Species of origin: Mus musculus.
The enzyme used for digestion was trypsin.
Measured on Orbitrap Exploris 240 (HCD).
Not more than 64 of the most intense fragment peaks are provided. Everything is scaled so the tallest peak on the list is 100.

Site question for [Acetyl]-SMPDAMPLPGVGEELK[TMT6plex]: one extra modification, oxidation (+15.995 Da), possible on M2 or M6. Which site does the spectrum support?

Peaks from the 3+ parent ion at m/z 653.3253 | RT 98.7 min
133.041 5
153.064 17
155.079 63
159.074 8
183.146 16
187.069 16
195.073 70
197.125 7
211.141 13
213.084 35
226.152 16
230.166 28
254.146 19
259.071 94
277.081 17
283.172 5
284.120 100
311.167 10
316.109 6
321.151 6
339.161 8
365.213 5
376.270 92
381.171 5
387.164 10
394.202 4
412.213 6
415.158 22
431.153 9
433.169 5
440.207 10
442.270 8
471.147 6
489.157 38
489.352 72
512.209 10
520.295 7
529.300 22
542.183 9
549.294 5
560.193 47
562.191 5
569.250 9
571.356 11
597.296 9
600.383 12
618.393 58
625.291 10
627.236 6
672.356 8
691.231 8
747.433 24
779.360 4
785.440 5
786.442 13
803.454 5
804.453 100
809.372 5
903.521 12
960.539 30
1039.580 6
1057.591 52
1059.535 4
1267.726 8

M2 fits b(2) at 277.081, b(4) at 489.157 and b(5) at 560.193; the alternative, M6, fails to. site: M2 | peptide: [Acetyl]-SM[Oxidation]PDAMPLPGVGEELK[TMT6plex].

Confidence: confident
Matched peaks: {"376.270": "y(1)", "489.352": "y(2)", "618.393": "y(3)", "747.433": "y(4)", "804.453": "y(5)", "903.521": "y(6)", "960.539": "y(7)", "1057.591": "y(8)", "529.300": "y(8)++", "1267.726": "y(10)", "277.081": "b(2)", "489.157": "b(4)", "560.193": "b(5)", "691.231": "b(6)", "600.383": "y(3)-H2O", "365.213": "y(4)-H2O++", "786.442": "y(5)-H2O", "1039.580": "y(8)-H2O", "520.295": "y(8)-H2O++", "213.084": "b(2)-CH4SO", "259.071": "b(2)-H2O", "471.147": "b(4)-H2O", "542.183": "b(5)-H2O", "627.236": "b(6)-CH4SO", "155.079": "int PG", "159.074": "int DA-CO", "183.146": "int PL-CO", "187.069": "int DA", "211.141": "int PL", "254.146": "int PGV", "284.120": "int PDA", "311.167": "int PGVG", "316.109": "int GEE", "415.158": "int PDAM", "431.153": "int M[Oxidation]PDA", "440.207": "int PGVGE", "512.209": "int PDAMP", "569.250": "int PGVGEE", "625.291": "int PDAMPL", "230.166": "intact tag"}